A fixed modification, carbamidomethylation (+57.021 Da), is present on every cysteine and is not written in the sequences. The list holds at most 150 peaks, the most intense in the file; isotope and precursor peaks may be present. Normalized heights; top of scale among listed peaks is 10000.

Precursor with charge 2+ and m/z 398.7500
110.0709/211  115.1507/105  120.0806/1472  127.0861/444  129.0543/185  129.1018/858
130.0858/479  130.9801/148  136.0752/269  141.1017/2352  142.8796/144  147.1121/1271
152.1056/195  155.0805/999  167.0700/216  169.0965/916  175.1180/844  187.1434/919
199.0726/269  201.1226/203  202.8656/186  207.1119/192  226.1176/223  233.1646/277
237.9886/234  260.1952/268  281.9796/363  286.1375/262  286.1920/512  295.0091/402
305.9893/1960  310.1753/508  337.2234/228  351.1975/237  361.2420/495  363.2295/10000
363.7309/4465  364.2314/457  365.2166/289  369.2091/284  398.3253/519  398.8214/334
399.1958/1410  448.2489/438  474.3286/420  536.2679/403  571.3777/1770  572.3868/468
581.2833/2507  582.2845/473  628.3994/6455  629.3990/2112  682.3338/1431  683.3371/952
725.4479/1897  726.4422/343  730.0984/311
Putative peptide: APGPLTLK (secure)
PTMs: none | Elemental formula: C37H65N9O10 | Mass error: +0.0 ppm | Share of listed intensity explained: 65% | Backbone bonds with an ion: 7 of 7 | Order not fixed by the main ion series: none
Labelled peaks: 147.1121 y1, 260.1952 y2, 361.2420 y3, 474.3286 y4, 571.3777 y5, 286.1920 y5^2, 628.3994 y6, 725.4479 y7, 363.2295 y7^2, 169.0965 b2, 226.1176 b3, 129.1018 y1-H2O, 130.0858 y1-NH3, 141.1017 a2, 127.0861 int. PG-CO, 155.0805 int. PG, 365.2166 int. PGPL, 369.2091 int. GPLT, 363.7309 y7^2 13C, 364.2314 y7^2 13C2, 629.3990 y6 13C

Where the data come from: Derived from Homo sapiens. Dissociation method: HCD.